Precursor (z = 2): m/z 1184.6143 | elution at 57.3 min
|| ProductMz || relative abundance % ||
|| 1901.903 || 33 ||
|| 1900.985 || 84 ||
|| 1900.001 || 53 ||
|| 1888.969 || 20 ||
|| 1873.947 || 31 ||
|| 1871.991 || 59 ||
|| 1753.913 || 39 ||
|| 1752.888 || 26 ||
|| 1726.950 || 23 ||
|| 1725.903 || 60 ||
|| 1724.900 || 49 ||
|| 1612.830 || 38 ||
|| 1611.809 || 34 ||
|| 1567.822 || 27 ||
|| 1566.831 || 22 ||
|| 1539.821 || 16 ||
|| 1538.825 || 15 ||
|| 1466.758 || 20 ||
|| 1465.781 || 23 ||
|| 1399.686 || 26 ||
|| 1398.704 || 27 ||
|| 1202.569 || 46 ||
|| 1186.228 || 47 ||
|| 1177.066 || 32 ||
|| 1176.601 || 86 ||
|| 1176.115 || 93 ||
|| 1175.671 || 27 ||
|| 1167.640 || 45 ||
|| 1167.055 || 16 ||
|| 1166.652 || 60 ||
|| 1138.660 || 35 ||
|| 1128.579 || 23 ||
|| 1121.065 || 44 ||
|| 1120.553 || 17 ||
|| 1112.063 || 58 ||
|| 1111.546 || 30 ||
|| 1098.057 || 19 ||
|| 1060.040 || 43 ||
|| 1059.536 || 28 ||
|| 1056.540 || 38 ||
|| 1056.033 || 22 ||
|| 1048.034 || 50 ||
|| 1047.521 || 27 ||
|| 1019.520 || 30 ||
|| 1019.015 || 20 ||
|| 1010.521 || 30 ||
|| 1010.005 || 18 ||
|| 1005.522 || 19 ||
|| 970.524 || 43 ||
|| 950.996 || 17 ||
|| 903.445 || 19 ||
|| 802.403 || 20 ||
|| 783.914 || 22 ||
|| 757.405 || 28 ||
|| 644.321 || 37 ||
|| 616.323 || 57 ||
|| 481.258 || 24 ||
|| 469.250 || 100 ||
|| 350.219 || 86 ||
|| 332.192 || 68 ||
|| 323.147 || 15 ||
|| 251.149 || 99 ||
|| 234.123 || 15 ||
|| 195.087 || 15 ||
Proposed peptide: LHVMYIGRPVPAMTWFHGQK 99%
Molecular formula: C111H166N30O24S2
Calculated mass: 2367.2133 Da
Precursor mass error: +0.3 ppm
Matched intensity: 59%
Backbone bonds with an ion: 14 of 19
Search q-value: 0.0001
Source protein: Titin (Ttn, A2ASS6)
Position in protein: 32437-32456
Order taken from the database: L1-H2, G7-R8, P9-V10, P11-M13
Peak identities:
195.09 → int(HG)
251.15 → b2
323.15 → int(HGQ)
332.19 → y3
350.22 → b3
469.25 → y4
481.26 → b4
616.32 → y5
644.32 → b5
757.41 → b6
783.91 → b14²⁺
802.40 → y6
903.45 → y7
970.52 → b8
1010.01 → y17²⁺
1010.52 → b17-NH3²⁺
1019.02 → b17²⁺
1019.52 → b17²⁺+i
1047.52 → b18²⁺
1059.54 → y18²⁺
1060.04 → y18²⁺+i
1111.55 → b19²⁺
1166.65 → b10
1176.12 → prec-NH3²⁺
1202.57 → y10
1398.70 → y12
1465.78 → b13
1538.83 → a14
1539.82 → a14+i
1566.83 → b14
1567.82 → b14+i
1611.81 → y14
1724.90 → y15
1725.90 → y15+i
1752.89 → b15
1900.00 → b16

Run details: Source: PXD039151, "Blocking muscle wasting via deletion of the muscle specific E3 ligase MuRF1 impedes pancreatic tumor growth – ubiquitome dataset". Source organism: Mus musculus. Recorded for this sample: material: tibialis anterior muscle (pooled); extract: diGly (K-ε-GG) ubiquitin remnant peptide enrichment. Digestion of the proteins employed trypsin. The mass spectrometer used was Orbitrap Fusion Lumos, with HCD as the fragmentation method.